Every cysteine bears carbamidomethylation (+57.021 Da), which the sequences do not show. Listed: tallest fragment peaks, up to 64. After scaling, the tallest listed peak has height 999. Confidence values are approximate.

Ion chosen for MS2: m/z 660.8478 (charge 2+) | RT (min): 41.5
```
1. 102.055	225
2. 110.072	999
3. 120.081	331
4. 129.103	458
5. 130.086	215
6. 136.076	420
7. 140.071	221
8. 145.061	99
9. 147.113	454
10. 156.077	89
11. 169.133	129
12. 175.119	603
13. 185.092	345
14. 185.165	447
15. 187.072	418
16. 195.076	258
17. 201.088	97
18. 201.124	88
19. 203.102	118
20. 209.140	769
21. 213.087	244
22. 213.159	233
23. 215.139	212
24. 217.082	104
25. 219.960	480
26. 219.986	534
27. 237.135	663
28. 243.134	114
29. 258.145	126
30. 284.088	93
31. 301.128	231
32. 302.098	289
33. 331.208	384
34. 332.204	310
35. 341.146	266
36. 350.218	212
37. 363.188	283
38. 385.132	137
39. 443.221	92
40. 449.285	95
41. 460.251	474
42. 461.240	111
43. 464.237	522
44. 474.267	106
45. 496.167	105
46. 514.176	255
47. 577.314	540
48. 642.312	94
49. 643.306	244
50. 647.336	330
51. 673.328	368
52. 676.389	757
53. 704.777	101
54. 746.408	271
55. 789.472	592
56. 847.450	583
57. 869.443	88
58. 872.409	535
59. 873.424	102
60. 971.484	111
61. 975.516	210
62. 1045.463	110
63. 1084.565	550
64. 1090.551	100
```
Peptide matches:
#1 HVIVPDADEVAR, probable
Precursor mass error: -1.8 ppm | Explained intensity: 30% | Species: Drosophila melanogaster | Observed mass: 1319.681 Da | Order not fixed by the main ion series: H1-V2, P5-D8, E9-A11
Assigned peaks: 110.07 is H immonium, 209.14 is a2, 237.14 is b2, 175.12 is y1, 1084.57 is y10, 872.41 is y8, 332.20 is b3-H2O, 302.10 is int(DAD), 643.31 is y6-NH3, 102.06 is E immonium, 350.22 is b3, 971.48 is y9, 474.27 is y4, 449.29 is b4

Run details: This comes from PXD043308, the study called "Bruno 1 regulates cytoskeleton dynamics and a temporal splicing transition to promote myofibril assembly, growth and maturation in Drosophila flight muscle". Taxon: Drosophila melanogaster. Sample details: material: flight muscle. The digest was prepared with trypsin. Fragmentation by HCD; spectra measured on Q Exactive HF.